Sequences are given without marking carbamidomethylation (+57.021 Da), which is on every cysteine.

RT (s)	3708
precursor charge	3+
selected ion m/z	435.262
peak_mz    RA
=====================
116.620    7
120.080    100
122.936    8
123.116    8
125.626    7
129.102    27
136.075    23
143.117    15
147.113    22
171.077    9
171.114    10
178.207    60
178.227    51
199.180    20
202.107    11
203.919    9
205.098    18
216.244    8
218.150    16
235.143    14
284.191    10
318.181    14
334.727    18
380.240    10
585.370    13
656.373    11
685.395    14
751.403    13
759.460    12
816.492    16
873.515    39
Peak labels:
mz,ion
147.113,y1
218.150,y2
380.240,y6++
816.492,y7
873.515,y8
205.098,b2
318.181,b3
129.102,y1-H2O
143.117,internal GL-CO
171.114,internal GL
120.080,imm F
Proposed peptide: FGLLGGSK[GG]VLAK (99%)
Formula: C60H102N16O16; Calculated mass: 1302.7660 Da; Intensity explained: 47%; Bonds covered: 7 of 11; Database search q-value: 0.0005; Protein: 1-acyl-sn-glycerol-3-phosphate acyltransferase delta (AGPAT4, Q9NRZ5); Location: 112-123; Protein's organism: Homo sapiens; Neutral mass: 1302.764 Da; Order not shown by the fragments: F1-G2, S7-L10

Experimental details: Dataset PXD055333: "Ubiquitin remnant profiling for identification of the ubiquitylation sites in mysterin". The sample analysed here came from Homo sapiens. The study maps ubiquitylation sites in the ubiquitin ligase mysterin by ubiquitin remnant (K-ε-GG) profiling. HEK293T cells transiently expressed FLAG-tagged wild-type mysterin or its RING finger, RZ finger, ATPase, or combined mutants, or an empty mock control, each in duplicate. Experimental condition: strain: HEK293T; material: cells; genotype: mysterin wild type overexpression; extract: K-ε-GG ubiquitin remnant peptide enrichment. The peptides come from proteins digested with trypsin. The spectra come from Orbitrap Fusion Lumos, and fragmentation was by HCD.